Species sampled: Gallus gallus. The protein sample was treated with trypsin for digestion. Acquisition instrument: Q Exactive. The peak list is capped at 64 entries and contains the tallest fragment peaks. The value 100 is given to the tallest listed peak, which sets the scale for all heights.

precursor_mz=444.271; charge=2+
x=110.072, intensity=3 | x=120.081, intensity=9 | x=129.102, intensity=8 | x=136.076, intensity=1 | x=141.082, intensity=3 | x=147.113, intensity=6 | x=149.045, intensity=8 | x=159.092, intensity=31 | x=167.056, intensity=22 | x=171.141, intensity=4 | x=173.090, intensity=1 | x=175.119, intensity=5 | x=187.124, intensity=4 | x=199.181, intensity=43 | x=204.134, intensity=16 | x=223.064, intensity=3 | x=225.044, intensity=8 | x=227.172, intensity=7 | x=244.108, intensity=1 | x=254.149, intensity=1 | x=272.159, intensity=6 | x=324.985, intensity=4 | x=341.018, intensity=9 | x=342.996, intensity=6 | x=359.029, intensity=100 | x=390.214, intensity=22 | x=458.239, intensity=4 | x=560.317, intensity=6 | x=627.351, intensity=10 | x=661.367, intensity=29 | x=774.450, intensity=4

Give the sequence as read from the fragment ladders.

The 2+ precursor at m/z 444.271 corresponds to a neutral mass of 886.527 Da.

Start at 19.018 (water plus a proton) and follow the y series from the C-terminus:
y1 147.113: +128.095 = K
y2 204.134: +57.021 = G
y3 390.214: +186.080 = W
y5 560.317: +170.103 = perhaps A + V, or G + L/I (order unknown)
y6 661.367: +101.050 = T
y7 774.450: +113.083 = L/I
Last y ion to MH+: 113.08 = L/I

What the steps support is LLT[170.103 Da]WGK; they leave the rest open. L = Leu or Ile.

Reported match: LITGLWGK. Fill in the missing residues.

GL accounts for the 170.103 gap (calc. 170.106).
Its calculated mass is 886.528 Da, and the precursor gives 886.527.

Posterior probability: 0.99
Explained peaks:
199.181 → a2
159.092 → immonium W
661.367 → y6
390.214 → y3
204.134 → y2
129.102 → y1-H2O
272.159 → internal ITG
560.317 → y5
147.113 → y1
774.450 → y7
458.239 → internal TGLW
254.149 → internal ITG-H2O
244.108 → internal WG